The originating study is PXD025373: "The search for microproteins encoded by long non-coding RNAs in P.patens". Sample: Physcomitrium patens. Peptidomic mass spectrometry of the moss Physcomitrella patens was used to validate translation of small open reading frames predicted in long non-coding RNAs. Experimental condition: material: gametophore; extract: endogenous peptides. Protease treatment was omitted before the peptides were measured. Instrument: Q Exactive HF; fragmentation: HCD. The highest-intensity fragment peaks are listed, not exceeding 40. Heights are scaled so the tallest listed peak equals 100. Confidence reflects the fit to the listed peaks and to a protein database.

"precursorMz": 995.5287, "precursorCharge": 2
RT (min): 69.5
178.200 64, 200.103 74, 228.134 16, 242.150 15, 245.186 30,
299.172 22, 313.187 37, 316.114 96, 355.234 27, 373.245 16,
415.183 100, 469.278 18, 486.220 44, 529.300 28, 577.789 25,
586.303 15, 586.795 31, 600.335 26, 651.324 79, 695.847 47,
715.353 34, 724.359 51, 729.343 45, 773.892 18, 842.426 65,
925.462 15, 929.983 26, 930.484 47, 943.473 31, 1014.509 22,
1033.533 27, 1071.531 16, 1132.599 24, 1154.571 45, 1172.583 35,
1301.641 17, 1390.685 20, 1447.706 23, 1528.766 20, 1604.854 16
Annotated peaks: 245.186 y2 | 373.245 y3 | 316.114 b3 | 415.183 b4 | 486.220 b5 | 729.343 b7 | 842.426 b8 | 943.473 b9 | 1014.509 b10 | 1071.531 b11 | 1172.583 b12 | 586.795 b12 2+ | 1390.685 b14 | 695.847 b14 2+ | 1447.706 b15 | 724.359 b15 2+ | 773.892 b16 2+ | 929.983 b19 2+ | 355.234 y3-H2O | 925.462 b9-H2O | 1154.571 b12-H2O | 577.789 b12-H2O 2+ | 1301.641 b13-H2O | 651.324 b13-H2O 2+ | 715.353 b15-H2O 2+ | 1528.766 b16-H2O | 200.103 internal AQ | 228.134 internal AGV | 242.150 internal QL | 299.172 internal VAQ | 313.187 internal AQL | 930.484 b19 2+ iso1
Leading candidate: [Acetyl]-SDAVAKDLTAGTFAGVAQLL
P(correct): 99%
Elemental formula: C88H144N22O30 | Calculated mass: 1989.0419 Da | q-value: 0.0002 | Stretches of unproven order: S1-A3, K6-D7, F13-A14